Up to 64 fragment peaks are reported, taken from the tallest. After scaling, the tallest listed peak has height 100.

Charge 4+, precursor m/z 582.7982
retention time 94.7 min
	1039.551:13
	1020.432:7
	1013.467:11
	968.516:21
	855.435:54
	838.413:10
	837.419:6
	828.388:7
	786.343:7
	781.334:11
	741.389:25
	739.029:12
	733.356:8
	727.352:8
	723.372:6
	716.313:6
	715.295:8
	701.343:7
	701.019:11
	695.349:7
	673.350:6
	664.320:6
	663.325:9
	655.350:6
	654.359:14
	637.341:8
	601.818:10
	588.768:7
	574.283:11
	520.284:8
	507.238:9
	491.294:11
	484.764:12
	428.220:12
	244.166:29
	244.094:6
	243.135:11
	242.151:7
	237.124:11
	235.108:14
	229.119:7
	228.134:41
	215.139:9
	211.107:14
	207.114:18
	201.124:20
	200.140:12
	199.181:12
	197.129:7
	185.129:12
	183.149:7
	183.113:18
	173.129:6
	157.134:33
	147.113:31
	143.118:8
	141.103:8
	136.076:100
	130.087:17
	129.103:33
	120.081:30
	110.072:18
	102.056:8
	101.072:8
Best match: LNIARN(+0.98)EQDAYAINSYTRSK (confidence 60%); alternatively LNIARNEQ(+0.98)DAYAINSYTRSK (confidence 35%)
Same sequence; the site is what is uncertain.
Protein match: Acetyl-CoA acetyltransferase, mitochondrial (ACAT1, P24752)
Protein's organism: Homo sapiens
Observed mass: 2327.164 Da
Annotation (top candidate):
mz,ion
147.113,y1+
491.294,y4+
654.359,y5+
741.389,y6+
855.435,y7+
428.220,y7++
968.516,y8+
484.764,y8++
1039.551,y9+
520.284,y9++
601.818,y10++
637.341,y11++
663.325,y17+++
701.019,y18+++
739.029,y19+++
228.134,b2+
129.103,y1-H2O+
130.087,y1-NH3+
723.372,y6-H2O+
837.419,y7-H2O+
838.413,y7-NH3+
211.107,b2-NH3+
200.140,a2+
157.134,int(IA-CO)
185.129,int(IA)
207.114,int(AY-CO)
235.108,int(AY)
244.094,int(QD)
101.072,Q immonium
102.056,E immonium
136.076,Y immonium

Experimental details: The biological material was derived from Homo sapiens. Conditions of this sample: method: Q Exactive, LC-MS/MS. The protease here was trypsin. The fragments were produced by HCD.